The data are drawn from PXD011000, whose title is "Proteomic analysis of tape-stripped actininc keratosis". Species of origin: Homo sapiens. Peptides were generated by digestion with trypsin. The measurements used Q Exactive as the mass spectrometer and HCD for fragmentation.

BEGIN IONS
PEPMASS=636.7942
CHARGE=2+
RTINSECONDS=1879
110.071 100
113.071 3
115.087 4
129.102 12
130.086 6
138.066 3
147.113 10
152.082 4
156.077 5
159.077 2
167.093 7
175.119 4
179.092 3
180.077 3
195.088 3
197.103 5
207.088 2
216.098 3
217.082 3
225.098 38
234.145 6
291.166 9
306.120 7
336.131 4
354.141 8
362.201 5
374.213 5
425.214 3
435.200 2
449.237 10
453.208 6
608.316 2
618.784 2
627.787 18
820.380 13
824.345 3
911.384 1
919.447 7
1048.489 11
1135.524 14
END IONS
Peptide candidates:
1. HSQ[Deamidated]VGQGESAGSK - 99%
Monoisotopic mass: 1271.5742 Da
Precursor error: -0.3 ppm
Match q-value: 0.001
Source protein: Filaggrin (FLG, P20930)
Organism: Homo sapiens
Observed mass: 1271.574 Da
Marked peaks: 110.071 is immonium H; 129.102 is y1-H2O+; 130.086 is y1-NH3+; 147.113 is y1+; 159.077 is SA internal; 197.103 is a2+; 207.088 is b2-H2O+; 216.098 is SAG internal; 217.082 is SQ[Deamidated] internal; 225.098 is b2+; 234.145 is y2+; 291.166 is y3+; 336.131 is b3-H2O+; 354.141 is b3+; 362.201 is y4+; 425.214 is a4+; 435.200 is b4-H2O+; 449.237 is y5+; 453.208 is b4+; 627.787 is prec-H2O++; 820.380 is y9+; 824.345 is b8+; 911.384 is b9+; 919.447 is y10+; 1048.489 is y11+; 1135.524 is y12+